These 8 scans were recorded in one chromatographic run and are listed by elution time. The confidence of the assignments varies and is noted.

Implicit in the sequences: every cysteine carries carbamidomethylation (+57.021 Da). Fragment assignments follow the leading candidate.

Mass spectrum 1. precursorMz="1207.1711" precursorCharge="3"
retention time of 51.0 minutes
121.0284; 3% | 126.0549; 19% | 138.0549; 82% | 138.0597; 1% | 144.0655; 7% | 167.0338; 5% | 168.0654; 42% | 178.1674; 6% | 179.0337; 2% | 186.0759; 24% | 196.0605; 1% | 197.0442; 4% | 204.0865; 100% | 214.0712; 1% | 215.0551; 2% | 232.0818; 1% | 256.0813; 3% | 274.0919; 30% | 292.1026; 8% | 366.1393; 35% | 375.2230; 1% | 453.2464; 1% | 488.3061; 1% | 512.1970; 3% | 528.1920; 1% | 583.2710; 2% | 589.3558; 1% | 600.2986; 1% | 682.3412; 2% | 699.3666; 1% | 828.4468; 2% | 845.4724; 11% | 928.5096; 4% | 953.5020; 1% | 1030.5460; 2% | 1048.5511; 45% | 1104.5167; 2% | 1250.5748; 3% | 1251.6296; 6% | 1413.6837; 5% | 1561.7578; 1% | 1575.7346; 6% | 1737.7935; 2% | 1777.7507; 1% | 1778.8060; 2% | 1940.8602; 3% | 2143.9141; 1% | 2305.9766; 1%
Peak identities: oxonium HexNAc fragment 138.0549; oxonium HexNAc fragment 144.0655; oxonium HexNAc-2H2O 168.0654; oxonium HexNAc-H2O 186.0759; oxonium HexNAc 204.0865; oxonium NeuAc-H2O 274.0919; oxonium NeuAc 292.1026; oxonium HexHexNAc 366.1393; y(3) 375.2230; b(5)-H2O 453.2464; y(4) 488.3061; oxonium HexHexNAcFuc 512.1970; oxonium Hex2HexNAc 528.1920; b(6)-NH3 583.2710; y(5) 589.3558; b(6) 600.2986; b(7)-NH3 682.3412; b(7) 699.3666; Y0 845.4724; Y1 1048.5511; Y2 1251.6296; Y3 1413.6837; Y4 1575.7346; Y5 1737.7935
Putative peptide: ANATIEVK carrying about 2774 Da of N-glycan of unsettled composition - 90%

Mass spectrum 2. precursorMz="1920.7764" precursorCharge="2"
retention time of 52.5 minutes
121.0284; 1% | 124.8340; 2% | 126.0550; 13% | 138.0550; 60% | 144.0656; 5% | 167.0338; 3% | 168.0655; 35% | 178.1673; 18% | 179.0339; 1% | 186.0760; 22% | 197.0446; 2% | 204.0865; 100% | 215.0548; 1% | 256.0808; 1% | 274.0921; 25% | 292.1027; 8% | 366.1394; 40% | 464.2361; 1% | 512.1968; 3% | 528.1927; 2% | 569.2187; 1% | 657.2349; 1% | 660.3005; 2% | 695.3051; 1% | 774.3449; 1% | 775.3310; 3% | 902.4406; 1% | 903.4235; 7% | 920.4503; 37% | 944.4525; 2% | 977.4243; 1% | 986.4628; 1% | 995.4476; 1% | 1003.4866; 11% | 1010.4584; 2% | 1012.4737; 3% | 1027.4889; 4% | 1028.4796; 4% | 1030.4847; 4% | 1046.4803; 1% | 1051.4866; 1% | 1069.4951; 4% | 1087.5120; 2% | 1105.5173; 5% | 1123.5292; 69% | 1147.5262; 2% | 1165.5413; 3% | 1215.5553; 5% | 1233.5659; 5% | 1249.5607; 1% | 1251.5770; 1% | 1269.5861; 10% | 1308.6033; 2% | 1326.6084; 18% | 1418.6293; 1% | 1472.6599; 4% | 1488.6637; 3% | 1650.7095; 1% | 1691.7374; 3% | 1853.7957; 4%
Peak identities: oxonium HexNAc fragment 138.0550; oxonium HexNAc fragment 144.0656; oxonium HexNAc-2H2O 168.0655; oxonium HexNAc-H2O 186.0760; oxonium HexNAc 204.0865; oxonium NeuAc-H2O 274.0921; oxonium NeuAc 292.1027; oxonium HexHexNAc 366.1394; oxonium HexHexNAcFuc 512.1968; oxonium Hex2HexNAc 528.1927; oxonium HexHexNAcNeuAc 657.2349; b(6) 660.3005; b(7) 774.3449; Y0 920.4503; Y1 1123.5292; Y1+Fuc 1269.5861; Y2 1326.6084; Y2+Fuc 1472.6599; Y3 1488.6637; Y4 1650.7095
Putative peptide: LSVECANK with an N-glycan of about 2920 Da, composition not settled - 90%

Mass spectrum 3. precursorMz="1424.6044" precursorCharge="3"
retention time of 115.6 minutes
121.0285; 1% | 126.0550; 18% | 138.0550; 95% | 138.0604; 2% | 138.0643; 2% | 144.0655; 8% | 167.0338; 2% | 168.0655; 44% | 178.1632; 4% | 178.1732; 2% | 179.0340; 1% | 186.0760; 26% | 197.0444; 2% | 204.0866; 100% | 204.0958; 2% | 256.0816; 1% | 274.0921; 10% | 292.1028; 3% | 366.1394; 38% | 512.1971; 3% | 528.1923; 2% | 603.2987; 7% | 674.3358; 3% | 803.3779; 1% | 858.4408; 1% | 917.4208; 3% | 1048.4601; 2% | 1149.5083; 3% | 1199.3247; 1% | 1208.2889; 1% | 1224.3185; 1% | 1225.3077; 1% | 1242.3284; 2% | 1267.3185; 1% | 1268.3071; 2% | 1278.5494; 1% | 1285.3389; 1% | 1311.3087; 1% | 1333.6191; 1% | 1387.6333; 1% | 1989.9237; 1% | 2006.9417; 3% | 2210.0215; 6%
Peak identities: oxonium HexNAc fragment 138.0550; oxonium HexNAc fragment 144.0655; oxonium HexNAc-2H2O 168.0655; oxonium HexNAc-H2O 186.0760; oxonium HexNAc 204.0866; oxonium HexHexNAc 366.1394; oxonium HexHexNAcFuc 512.1971; oxonium Hex2HexNAc 528.1923; y(5) 603.2987; y(6) 674.3358; y(7) 803.3779; b(8) 858.4408; y(8) 917.4208; y(9) 1048.4601; y(10) 1149.5083; y(11) 1278.5494; b(12) 1333.6191; b(13)-NH3 1387.6333; Y0 2006.9417; Y1 2210.0215
Putative peptide: AVISMLNETMNEAPEETK carrying about 2264 Da of N-glycan of unsettled composition, taking the precursor as the M+1 isotope peak - 90%

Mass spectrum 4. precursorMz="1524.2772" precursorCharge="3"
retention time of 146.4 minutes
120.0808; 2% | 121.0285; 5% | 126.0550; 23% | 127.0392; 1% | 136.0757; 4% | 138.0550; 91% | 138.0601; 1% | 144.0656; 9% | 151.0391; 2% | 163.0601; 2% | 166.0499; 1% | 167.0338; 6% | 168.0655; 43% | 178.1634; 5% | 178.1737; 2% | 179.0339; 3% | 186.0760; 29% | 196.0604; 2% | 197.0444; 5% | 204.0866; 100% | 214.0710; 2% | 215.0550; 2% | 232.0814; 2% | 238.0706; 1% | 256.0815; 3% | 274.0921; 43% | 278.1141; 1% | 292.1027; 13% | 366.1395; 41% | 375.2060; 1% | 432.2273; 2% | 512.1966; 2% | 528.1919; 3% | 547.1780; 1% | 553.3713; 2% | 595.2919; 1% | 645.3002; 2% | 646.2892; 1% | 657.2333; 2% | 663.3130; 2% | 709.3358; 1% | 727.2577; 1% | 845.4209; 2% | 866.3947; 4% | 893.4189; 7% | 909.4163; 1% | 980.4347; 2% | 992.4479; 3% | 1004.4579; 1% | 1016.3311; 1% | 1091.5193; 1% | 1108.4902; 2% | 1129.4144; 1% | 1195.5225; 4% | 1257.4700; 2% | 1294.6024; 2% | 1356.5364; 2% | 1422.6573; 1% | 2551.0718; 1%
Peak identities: none made
Putative peptide: unassigned

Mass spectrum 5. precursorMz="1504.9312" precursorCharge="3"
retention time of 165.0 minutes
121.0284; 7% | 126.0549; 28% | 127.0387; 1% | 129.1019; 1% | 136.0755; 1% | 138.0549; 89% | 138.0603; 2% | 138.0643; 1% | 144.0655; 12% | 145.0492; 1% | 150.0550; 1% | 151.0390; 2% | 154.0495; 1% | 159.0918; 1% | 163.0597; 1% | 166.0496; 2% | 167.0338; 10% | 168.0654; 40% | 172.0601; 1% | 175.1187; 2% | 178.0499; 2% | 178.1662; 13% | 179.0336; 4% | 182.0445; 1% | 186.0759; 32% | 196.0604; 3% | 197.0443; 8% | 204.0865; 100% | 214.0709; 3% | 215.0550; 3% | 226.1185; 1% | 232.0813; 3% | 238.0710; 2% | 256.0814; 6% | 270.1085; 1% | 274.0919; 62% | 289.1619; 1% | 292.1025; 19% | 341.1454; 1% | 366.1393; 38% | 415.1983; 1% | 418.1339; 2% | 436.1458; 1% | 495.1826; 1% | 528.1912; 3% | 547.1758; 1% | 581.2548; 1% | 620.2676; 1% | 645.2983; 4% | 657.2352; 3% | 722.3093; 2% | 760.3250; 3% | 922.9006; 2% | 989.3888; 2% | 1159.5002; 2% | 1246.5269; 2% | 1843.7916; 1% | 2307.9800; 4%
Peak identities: none made
Putative peptide: no peptide assigned

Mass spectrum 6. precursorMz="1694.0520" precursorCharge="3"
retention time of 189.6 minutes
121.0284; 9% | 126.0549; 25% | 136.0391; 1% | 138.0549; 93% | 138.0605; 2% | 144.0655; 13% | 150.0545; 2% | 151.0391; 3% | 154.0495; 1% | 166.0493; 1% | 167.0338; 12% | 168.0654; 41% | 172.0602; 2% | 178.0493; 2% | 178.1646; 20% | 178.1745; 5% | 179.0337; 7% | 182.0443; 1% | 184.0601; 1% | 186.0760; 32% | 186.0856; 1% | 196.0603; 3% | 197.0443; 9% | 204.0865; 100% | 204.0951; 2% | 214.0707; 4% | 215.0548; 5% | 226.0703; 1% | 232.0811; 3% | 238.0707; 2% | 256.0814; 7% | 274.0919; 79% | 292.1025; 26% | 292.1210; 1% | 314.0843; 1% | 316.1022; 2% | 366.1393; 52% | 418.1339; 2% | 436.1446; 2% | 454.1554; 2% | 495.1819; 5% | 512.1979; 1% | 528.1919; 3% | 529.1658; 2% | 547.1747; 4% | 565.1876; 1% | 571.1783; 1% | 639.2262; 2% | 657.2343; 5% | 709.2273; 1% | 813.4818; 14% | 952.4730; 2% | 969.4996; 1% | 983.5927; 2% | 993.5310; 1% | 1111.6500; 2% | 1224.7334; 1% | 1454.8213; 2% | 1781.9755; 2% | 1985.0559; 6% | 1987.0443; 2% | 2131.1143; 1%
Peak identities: oxonium HexNAc fragment 138.0549; oxonium HexNAc fragment 144.0655; oxonium HexNAc-2H2O 168.0654; oxonium HexNAc-H2O 186.0760; internal QG 186.0856; oxonium HexNAc 204.0865; oxonium NeuAc-H2O 274.0919; oxonium NeuAc 292.1025; oxonium HexHexNAc 366.1393; oxonium HexHexNAcFuc 512.1979; oxonium Hex2HexNAc 528.1919; oxonium HexHexNAcNeuAc 657.2343; y(9) 813.4818; b(9)-NH3 952.4730; b(9) 969.4996; y(11) 983.5927; y(12) 1111.6500; y(13) 1224.7334; y(15) 1454.8213; Y0 1781.9755; Y1 1985.0559; Y1+Fuc 2131.1143
Putative peptide: NN[Glycan:HexNAc5Hex6Fuc1NeuAc4]VTEIQGIPGAASGLIK - 90%
Order taken from the database: N1-V3, T4-E5, G8-I9, P10-K18

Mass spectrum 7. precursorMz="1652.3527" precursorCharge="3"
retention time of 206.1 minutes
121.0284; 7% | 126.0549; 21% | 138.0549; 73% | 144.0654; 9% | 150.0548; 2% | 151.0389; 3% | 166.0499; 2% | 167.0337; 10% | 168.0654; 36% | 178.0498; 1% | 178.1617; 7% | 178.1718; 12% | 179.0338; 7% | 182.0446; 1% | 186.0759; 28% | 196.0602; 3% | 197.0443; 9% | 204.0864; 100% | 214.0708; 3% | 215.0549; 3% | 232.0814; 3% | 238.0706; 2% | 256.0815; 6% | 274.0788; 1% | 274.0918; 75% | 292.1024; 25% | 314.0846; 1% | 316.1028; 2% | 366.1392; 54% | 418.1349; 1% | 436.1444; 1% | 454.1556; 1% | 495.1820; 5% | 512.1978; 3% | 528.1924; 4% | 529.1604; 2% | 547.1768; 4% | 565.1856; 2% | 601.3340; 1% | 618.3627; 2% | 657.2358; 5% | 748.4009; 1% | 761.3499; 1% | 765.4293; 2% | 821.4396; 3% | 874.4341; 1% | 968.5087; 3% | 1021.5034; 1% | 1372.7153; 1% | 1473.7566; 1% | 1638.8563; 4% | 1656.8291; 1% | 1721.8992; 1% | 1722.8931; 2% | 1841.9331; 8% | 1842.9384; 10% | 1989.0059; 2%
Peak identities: oxonium HexNAc fragment 138.0549; oxonium HexNAc fragment 144.0654; oxonium HexNAc-2H2O 168.0654; oxonium HexNAc-H2O 186.0759; oxonium HexNAc 204.0864; oxonium NeuAc-H2O 274.0918; oxonium NeuAc 292.1024; oxonium HexHexNAc 366.1392; oxonium HexHexNAcFuc 512.1978; oxonium Hex2HexNAc 528.1924; y(5)-NH3 601.3340; y(5) 618.3627; oxonium HexHexNAcNeuAc 657.2358; y(6)-NH3 748.4009; b(7) 761.3499; y(6) 765.4293; b(8) 874.4341; b(9) 1021.5034; Y0 1638.8563; Y1 1841.9331; Y1 isotope 1842.9384
Putative peptide: MTQESALIFPFLNK with an N-glycan of about 3315 Da, composition not settled, taking the precursor as the M+1 isotope peak - 90%

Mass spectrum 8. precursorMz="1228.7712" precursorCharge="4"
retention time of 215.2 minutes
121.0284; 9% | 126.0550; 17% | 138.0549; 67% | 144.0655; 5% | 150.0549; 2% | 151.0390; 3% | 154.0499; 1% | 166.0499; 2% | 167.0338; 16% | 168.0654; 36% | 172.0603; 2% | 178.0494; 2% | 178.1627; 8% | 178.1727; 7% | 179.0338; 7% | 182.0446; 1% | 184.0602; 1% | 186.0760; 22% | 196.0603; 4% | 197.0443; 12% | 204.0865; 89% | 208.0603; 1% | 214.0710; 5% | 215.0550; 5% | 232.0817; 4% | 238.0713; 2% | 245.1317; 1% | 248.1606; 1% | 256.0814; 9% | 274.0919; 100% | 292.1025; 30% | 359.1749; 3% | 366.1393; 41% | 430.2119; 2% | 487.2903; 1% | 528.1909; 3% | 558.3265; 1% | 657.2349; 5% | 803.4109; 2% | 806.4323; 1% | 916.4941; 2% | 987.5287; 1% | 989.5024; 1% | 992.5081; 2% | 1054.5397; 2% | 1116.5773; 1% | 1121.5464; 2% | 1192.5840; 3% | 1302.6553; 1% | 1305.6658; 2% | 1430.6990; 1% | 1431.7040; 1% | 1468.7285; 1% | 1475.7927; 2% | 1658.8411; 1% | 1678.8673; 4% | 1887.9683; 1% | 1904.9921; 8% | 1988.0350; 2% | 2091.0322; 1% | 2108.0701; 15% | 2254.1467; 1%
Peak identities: oxonium HexNAc fragment 138.0549; oxonium HexNAc fragment 144.0655; oxonium HexNAc-2H2O 168.0654; oxonium HexNAc-H2O 186.0760; oxonium HexNAc 204.0865; b(2) 245.1317; y(2) 248.1606; oxonium NeuAc-H2O 274.0919; oxonium NeuAc 292.1025; b(3) 359.1749; oxonium HexHexNAc 366.1393; b(4) 430.2119; internal PLYL 487.2903; oxonium Hex2HexNAc 528.1909; internal PLYLA 558.3265; oxonium HexHexNAcNeuAc 657.2349; b(7) 803.4109; b(8) 916.4941; b(9) 987.5287; y(8) 989.5024; Y1 2+ 1054.5397; b(10) 1116.5773; b(11) 1302.6553; y(12) 1475.7927; Y0 1904.9921; Y1 2108.0701; Y1+Fuc 2254.1467
Putative peptide: LMNAPLYLAEWQN[Glycan:HexNAc5Hex6Fuc1NeuAc3]ITK - 90%
Order taken from the database: L1-M2, P5-Y7, Q12-I14, T15-K16

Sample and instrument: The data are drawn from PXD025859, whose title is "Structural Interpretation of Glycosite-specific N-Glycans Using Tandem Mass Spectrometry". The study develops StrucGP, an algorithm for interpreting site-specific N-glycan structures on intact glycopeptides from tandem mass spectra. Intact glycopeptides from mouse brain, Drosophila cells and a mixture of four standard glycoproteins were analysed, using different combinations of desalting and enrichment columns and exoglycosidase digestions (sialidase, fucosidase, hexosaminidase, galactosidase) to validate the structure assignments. Sample conditions: organism: Mus musculus; material: brain; treatment: untreated; extract: C18 desalting, MAX then HILIC glycopeptide enrichment. The digestion used trypsin. Fragmentation was carried out by HCD, with Orbitrap Fusion Lumos as the instrument.